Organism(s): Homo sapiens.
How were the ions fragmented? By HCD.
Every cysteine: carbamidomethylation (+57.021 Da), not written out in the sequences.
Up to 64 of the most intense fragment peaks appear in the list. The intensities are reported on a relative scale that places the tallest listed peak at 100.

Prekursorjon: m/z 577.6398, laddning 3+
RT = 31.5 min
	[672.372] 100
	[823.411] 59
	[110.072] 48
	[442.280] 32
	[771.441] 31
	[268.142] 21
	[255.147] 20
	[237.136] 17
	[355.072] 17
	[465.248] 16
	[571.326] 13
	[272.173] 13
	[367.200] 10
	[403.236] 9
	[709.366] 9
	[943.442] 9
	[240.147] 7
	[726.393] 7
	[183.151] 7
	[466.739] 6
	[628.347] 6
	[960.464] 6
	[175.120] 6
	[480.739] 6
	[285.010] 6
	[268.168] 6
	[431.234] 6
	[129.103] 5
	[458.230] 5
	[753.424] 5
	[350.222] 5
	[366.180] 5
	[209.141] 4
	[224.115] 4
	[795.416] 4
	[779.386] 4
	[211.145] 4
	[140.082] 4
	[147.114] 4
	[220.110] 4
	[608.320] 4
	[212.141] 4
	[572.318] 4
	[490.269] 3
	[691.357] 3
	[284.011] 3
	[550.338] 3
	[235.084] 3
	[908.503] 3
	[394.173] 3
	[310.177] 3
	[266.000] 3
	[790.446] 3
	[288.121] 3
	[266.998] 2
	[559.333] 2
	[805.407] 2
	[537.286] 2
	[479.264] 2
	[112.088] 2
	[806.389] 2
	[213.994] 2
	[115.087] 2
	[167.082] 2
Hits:
- [-17.0265]-QRPATATNHVTEGIPR (confidence 0.99)
Mods: cyclisation to pyroglutamate on the N-terminus; Elemental formula: C73H119N25O24; Explained intensity: 73%
Explained peaks:
	[672.372] 100 "y_6"
	[823.411] 59 "b_8"
	[110.072] 48 "immonium H"
	[442.280] 32 "y_4"
	[771.441] 31 "y_7"
	[268.142] 21 "b_2"
	[255.147] 20 "y_2-NH3"
	[237.136] 17 "internal HV"
	[355.072] 17 "?"
	[465.248] 16 "?"
	[571.326] 13 "y_5"
	[272.173] 13 "y_2"
	[367.200] 10 "?"
	[403.236] 9 "?"
	[709.366] 9 "b_7"
	[943.442] 9 "b_9-NH3"
	[240.147] 7 "a_2"
	[726.393] 7 "?"
	[183.151] 7 "internal IP-CO"
	[466.739] 6 "?"
	[628.347] 6 "?"
	[960.464] 6 "b_9"
	[175.120] 6 "y_1"
	[480.739] 6 "b_9++"
	[285.010] 6 "?"
	[268.168] 6 "internal GIP"
	[431.234] 6 "?"
	[129.103] 5 "?"
	[458.230] 5 "?"
	[753.424] 5 "y_7-H2O"
	[350.222] 5 "?"
	[366.180] 5 "?"
	[209.141] 4 "internal HV-CO"
	[224.115] 4 "?"
	[795.416] 4 "a_8"
	[779.386] 4 "?"
	[211.145] 4 "internal IP"
	[140.082] 4 "?"
	[147.114] 4 "?"
	[220.110] 4 "?"
	[608.320] 4 "b_6"
	[212.141] 4 "?"
	[572.318] 4 "?"
	[490.269] 3 "?"
	[691.357] 3 "b_7-H2O"
	[284.011] 3 "?"
	[550.338] 3 "?"
	[235.084] 3 "?"
	[908.503] 3 "y_8"
	[394.173] 3 "?"
	[310.177] 3 "?"
	[266.000] 3 "?"
	[790.446] 3 "?"
	[288.121] 3 "internal TEG"
	[266.998] 2 "?"
	[559.333] 2 "?"
	[805.407] 2 "b_8-H2O"
	[537.286] 2 "b_5"
	[479.264] 2 "?"
	[112.088] 2 "immonium R-NH3"
	[806.389] 2 "b_8-NH3"
	[213.994] 2 "?"
	[115.087] 2 "?"
	[167.082] 2 "?"